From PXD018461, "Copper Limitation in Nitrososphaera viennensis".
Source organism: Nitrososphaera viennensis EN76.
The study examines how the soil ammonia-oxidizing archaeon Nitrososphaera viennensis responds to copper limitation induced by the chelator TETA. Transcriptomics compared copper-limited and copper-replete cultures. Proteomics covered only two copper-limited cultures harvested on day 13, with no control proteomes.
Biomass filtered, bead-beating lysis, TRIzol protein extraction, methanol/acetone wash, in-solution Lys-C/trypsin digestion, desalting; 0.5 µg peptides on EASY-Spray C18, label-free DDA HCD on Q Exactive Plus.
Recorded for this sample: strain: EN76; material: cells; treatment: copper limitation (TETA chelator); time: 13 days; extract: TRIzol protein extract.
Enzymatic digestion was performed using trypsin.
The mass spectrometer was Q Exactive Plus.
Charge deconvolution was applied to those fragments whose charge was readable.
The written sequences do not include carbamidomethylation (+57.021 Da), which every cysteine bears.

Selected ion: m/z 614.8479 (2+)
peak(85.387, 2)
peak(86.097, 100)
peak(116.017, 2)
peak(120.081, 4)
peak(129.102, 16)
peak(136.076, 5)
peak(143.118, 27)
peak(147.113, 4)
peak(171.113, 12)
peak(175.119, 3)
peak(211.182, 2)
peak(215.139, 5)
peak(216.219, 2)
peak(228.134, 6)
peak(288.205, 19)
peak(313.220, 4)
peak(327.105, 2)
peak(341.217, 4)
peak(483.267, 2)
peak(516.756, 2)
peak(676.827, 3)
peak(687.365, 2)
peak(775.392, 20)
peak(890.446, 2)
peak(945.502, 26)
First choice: LGIGIGDTVDIR - almost certain, 99%
Formula: C53H93N15O18 | Calculated monoisotopic mass: 1227.6823 Da | Precursor error: -0.9 ppm | Intensity explained: 78% | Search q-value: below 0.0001 | Precursor neutral mass: 1227.681 Da | Residues whose order the peaks leave open: L1-G2, G6-D10
Ions assigned: imm. L/I = 86.097; a2 = 143.118; y9 = 945.502; y7 = 775.392; y2 = 288.205; b2 = 171.113; int. GIG = 228.134; b4 = 341.217; y1 = 175.119